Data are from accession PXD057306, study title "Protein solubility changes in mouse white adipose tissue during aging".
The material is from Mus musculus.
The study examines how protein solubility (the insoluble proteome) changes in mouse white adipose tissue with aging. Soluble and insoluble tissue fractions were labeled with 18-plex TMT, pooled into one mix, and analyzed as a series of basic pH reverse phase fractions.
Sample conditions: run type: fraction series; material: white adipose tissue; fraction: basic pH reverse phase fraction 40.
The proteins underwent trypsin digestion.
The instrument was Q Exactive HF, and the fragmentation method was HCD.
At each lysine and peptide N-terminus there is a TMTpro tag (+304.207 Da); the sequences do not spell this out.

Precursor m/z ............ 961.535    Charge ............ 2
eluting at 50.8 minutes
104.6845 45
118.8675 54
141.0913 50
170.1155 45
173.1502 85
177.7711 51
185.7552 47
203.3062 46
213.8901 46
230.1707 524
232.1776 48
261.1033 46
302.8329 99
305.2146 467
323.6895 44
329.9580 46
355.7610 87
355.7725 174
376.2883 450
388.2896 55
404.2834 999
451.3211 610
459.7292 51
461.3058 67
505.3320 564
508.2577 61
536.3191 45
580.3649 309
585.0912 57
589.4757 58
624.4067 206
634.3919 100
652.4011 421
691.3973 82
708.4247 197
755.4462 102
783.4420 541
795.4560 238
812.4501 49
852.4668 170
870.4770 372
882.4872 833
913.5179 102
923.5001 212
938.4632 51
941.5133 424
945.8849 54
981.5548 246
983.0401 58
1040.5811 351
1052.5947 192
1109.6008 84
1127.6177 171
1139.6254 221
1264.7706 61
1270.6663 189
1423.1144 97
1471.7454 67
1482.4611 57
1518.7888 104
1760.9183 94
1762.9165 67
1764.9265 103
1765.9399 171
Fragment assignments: 451.3211 -> y1+, 580.3649 -> y2+, 708.4247 -> y3+, 795.4560 -> y4+, 882.4872 -> y5+, 981.5548 -> y6+, 1052.5947 -> y7+, 1139.6254 -> y8+, 1270.6663 -> y9+, 1518.7888 -> y11+, 404.2834 -> b1+, 505.3320 -> b2+, 652.4011 -> b3+, 783.4420 -> b4+, 870.4770 -> b5+, 941.5133 -> b6+, 1040.5811 -> b7+, 1127.6177 -> b8+, 1471.7454 -> b11+, 691.3973 -> y3-NH3+, 634.3919 -> b3-H2O+, 852.4668 -> b5-H2O+, 923.5001 -> b6-H2O+, 1109.6008 -> b8-H2O+, 376.2883 -> a1+, 624.4067 -> a3+, 755.4462 -> a4+, 913.5179 -> a6+, 305.2146 -> whole tag
First choice: VTFMSAVSSQEK, firm
Modified residues: only the fixed ones; Molecular formula: C72[13C]14H142N16[15N]4O26S; Theoretical neutral mass: 1921.0476 Da; Bond coverage: 11 of 11; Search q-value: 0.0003; From protein: Leucyl-cystinyl aminopeptidase (Lnpep, Q8C129)